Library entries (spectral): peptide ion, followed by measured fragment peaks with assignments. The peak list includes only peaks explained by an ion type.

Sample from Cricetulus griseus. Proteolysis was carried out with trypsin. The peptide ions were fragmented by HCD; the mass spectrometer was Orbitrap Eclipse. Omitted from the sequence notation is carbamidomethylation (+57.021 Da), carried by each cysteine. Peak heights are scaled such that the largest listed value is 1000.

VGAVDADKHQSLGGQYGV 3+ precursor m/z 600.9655
732.363,1000 = b15^2
175.107,619 = y2
228.134,432 = b3
157.096,372 = b2
668.835,197 = b14^2 M+1
813.893,159 = b16^2
299.208,155 = a4
668.337,151 = b14^2
851.419,150 = y17^2
338.172,150 = y3
723.355,128 = b15-18^2
842.906,118 = y17-17^2
442.231,105 = b5
875.436,82 = b9-18
842.401,82 = b17^2
327.202,81 = b4
611.313,73 = b12^2
805.385,72 = b16-17^2
628.295,64 = b7
Estimated confidence: secure, 99%

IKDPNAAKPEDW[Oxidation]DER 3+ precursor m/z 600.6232
722.325,1000 = y12^2
962.382,883 = y7
304.161,696 = y2
779.840,540 = y13^2
357.213,346 = b3
242.186,262 = b2
398.167,250 = internal DPNA
283.140,238 = internal PNA
354.177,204 = internal PNAA
843.888,203 = y14^2
481.695,190 = y7^2
175.119,182 = y1
562.926,173 = y14^3
713.319,162 = y12-18^2
212.103,159 = internal PN
1090.468,154 = y8
621.259,122 = y4
770.839,120 = y13-18^2
673.797,114 = y11^2
1161.516,111 = y9
771.329,106 = y13-17^2
244.129,104 = internal KD
710.384,91 = b7
944.374,86 = y7-18
736.282,82 = y5
419.189,77 = y3
213.087,72 = internal DP
327.130,70 = internal DPN
616.779,66 = y10^2
200.139,63 = internal AK
227.103,61 = internal PE
1232.545,61 = y10
838.482,59 = b8
835.379,55 = y14-17^2
199.108,52 = internal PE-28
865.333,51 = y6
185.092,40 = internal DP-28
Estimated confidence: probable, 90%

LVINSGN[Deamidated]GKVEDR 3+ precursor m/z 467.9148
185.164,1000 = a2
538.751,814 = y10^2
595.294,726 = y11^2
481.729,390 = y9^2
962.451,336 = y9
175.119,329 = y1
213.159,325 = b2
530.239,255 = y10-17^2
703.374,197 = y6
875.419,189 = y8
518.253,186 = y4
644.829,182 = y12^2
186.123,165 = internal GK
1076.487,156 = y10
290.146,155 = y2
228.133,149 = internal IN
586.785,116 = y11-17^2
586.283,110 = y11-18^2
419.187,100 = y3
352.190,96 = y6^2
818.394,80 = y7
529.746,75 = y10-18^2
315.164,72 = y5-17^2
438.214,71 = y8^2
200.138,63 = internal IN-28
Estimated confidence: secure, 99%

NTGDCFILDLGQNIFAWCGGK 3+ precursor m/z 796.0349
825.369,1000 = y7
421.186,389 = y4
678.312,356 = y6
607.264,348 = y5
1036.444,256 = b9
1052.498,226 = y9
791.307,193 = b7-17
261.156,175 = y3
938.449,165 = y8
808.323,153 = b7
229.118,134 = internal LD
1237.578,109 = y11
216.097,104 = b2
200.139,103 = internal NI-28
695.246,100 = b6
188.103,99 = a2
201.123,96 = internal LD-28
790.325,94 = b7-18
300.131,90 = internal GQN
904.390,88 = b8-17
1220.560,79 = y11-17
186.087,73 = internal GQ
1019.419,63 = b9-17
903.397,56 = b8-18
1132.499,55 = b10-17
413.211,52 = internal LGQN
1149.517,47 = b10
228.133,46 = internal NI
1448.683,44 = y13-17
414.195,43 = internal DLGQ
388.146,42 = b4
677.231,42 = b6-18
781.366,42 = y14-17^2
1465.694,41 = y13
299.171,40 = internal LGQ
1018.424,39 = b9-18
1035.473,36 = y9-17
1163.545,36 = y10-17
921.414,35 = b8
1561.742,35 = b14
548.173,35 = b5
724.827,35 = y13-17^2
780.336,34 = a7
308.107,34 = internal CF
1350.654,34 = y12
480.158,31 = internal GDCF
Estimated confidence: secure, 99%